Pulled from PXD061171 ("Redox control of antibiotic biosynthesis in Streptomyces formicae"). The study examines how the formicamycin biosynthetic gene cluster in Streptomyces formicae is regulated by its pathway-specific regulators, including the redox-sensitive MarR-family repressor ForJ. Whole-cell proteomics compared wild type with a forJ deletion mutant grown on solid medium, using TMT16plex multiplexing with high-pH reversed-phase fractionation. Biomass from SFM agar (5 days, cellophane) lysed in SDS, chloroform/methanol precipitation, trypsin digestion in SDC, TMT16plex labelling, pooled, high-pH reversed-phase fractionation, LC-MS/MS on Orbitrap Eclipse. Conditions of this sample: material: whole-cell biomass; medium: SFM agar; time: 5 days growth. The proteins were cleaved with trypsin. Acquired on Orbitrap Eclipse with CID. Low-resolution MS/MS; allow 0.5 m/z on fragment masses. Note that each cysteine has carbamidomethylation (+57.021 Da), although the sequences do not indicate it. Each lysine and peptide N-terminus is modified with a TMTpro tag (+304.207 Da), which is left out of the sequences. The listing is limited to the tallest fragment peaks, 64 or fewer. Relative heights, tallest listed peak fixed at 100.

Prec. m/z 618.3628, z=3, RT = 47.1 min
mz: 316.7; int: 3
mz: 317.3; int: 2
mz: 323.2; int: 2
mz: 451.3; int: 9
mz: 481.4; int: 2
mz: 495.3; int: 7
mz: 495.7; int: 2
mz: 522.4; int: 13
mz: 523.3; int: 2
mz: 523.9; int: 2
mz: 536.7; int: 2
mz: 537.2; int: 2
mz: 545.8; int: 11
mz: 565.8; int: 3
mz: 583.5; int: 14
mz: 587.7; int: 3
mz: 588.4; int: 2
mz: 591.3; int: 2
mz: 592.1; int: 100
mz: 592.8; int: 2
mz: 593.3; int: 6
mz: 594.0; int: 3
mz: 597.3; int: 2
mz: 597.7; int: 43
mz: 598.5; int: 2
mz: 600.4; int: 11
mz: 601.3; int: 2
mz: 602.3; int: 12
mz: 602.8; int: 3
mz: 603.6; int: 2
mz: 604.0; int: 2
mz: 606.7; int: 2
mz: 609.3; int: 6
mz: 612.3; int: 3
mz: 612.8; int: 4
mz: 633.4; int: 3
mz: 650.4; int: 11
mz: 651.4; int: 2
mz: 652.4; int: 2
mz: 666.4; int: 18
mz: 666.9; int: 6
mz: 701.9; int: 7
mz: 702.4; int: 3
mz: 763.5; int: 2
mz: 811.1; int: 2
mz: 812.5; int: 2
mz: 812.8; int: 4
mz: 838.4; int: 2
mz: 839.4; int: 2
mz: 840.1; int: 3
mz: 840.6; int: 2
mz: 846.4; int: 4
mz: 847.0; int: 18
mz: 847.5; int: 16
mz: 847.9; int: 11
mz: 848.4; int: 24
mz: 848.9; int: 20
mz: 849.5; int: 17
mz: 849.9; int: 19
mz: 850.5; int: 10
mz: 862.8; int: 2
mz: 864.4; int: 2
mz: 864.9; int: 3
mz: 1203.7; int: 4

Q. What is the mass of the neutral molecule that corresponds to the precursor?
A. In daltons, 1852.067, from (m/z − 1.00728) × 3.

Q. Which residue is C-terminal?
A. Lysine, K.

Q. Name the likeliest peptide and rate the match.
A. AREAQETIQAK 99%

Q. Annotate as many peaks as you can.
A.
y1 451.3
y2 522.4
y3 650.4
y5 864.4
b6++ 495.3
b7++ 545.8
b8 1203.7
b8++ 602.3
b9++ 666.4
b10++ 701.9
y5-NH3 847.5
y2 isotope 523.3
y3 isotope 651.4

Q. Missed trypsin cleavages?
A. Cleavage was missed after R2, for a total of 1.

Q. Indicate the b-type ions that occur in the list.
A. b6, b7, b8, b9 and b10.

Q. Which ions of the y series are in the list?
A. y1, y2, y3 and y5.